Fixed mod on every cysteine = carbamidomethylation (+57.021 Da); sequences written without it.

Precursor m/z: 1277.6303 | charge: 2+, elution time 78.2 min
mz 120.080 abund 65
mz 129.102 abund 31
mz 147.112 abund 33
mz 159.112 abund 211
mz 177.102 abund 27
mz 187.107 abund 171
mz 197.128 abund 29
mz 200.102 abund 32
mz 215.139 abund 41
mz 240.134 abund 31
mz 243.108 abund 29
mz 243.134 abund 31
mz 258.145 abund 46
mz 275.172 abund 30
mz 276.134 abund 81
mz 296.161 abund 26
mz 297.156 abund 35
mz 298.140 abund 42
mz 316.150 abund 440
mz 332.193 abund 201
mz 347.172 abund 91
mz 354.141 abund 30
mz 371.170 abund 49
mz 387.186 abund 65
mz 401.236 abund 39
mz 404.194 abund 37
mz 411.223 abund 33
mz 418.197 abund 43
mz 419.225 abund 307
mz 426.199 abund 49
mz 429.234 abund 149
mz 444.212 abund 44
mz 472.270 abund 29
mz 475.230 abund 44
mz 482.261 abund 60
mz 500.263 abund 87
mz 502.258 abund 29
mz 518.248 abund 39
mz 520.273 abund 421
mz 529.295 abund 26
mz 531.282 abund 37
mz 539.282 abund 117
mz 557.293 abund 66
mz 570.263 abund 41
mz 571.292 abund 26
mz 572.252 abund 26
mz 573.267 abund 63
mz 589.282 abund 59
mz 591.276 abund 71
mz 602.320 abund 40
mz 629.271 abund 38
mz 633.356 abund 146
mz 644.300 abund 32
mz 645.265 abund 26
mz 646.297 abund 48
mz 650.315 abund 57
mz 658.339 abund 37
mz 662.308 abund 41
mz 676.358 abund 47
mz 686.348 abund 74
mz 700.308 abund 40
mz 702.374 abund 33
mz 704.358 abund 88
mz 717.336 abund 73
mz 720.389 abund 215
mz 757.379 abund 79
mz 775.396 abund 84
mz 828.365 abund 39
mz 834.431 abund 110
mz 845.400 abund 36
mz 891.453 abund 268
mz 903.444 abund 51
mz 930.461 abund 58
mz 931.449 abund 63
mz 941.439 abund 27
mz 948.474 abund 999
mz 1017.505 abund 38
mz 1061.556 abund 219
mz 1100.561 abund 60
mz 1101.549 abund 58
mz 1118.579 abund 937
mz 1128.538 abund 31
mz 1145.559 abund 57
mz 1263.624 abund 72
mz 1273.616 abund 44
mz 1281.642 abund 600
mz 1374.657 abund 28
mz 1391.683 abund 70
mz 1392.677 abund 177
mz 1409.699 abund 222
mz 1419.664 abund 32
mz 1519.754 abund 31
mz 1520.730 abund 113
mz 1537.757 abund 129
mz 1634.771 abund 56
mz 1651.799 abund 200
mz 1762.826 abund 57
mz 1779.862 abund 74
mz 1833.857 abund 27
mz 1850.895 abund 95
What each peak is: 147.11: y1, 275.17: y2, 332.19: y3, 419.23: y4, 520.27: y5, 633.36: y6, 720.39: y7, 834.43: y8, 891.45: y9, 948.47: y10, 1061.56: y11, 1118.58: y12, 1281.64: y13, 1409.70: y14, 1537.76: y15, 1651.80: y16, 1779.86: y17, 1850.90: y18, 187.11: b2, 316.15: b3, 429.23: b4, 557.29: b6, 704.36: b7, 775.40: b8, 1017.51: b10, 1145.56: b11, 1273.62: b12, 129.10: y1-H2O, 258.15: y2-NH3, 502.26: y5-H2O, 702.37: y7-H2O, 930.46: y10-H2O, 931.45: y10-NH3, 1100.56: y12-H2O, 1101.55: y12-NH3, 1263.62: y13-H2O, 1391.68: y14-H2O, 1392.68: y14-NH3, 1519.75: y15-H2O, 1520.73: y15-NH3, 1634.77: y16-NH3, 1762.83: y17-NH3, 1833.86: y18-NH3, 298.14: b3-H2O, 411.22: b4-H2O, 482.26: b5-H2O, 539.28: b6-H2O, 686.35: b7-H2O, 1128.54: b11-NH3, 1419.66: b13-NH3, 159.11: a2, 401.24: a4, 529.30: a6, 197.13: int(LT-H2O), 200.10: int(AQ), 215.14: int(LT), 243.11: int(QN), 243.13: int(EI), 276.13: int(AGF), 347.17: int(FAQ), 371.17: int(QNQ), 404.19: int(GFAQ), 120.08: immonium F
Peptide: SVEIAGFAQNQQYGLGGNSLTSGQK
Conf.: 0.99
Lower-ranked matches: none found
Modifications: none
Chemical formula: C109H172N32O39
Precursor error: +0.0 ppm
Matched intensity: 84%
Order not shown by the fragments: S1-V2, A5-G6

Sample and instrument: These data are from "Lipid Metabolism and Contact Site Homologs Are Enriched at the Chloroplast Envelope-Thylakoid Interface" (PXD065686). The sample derives from Lathyrus oleraceus. Sample conditions: material: chloroplast membrane fraction; extract: sucrose gradient membrane fraction, in-gel tryptic digest. Proteins were cut into peptides with trypsin. Instrument: Orbitrap Eclipse.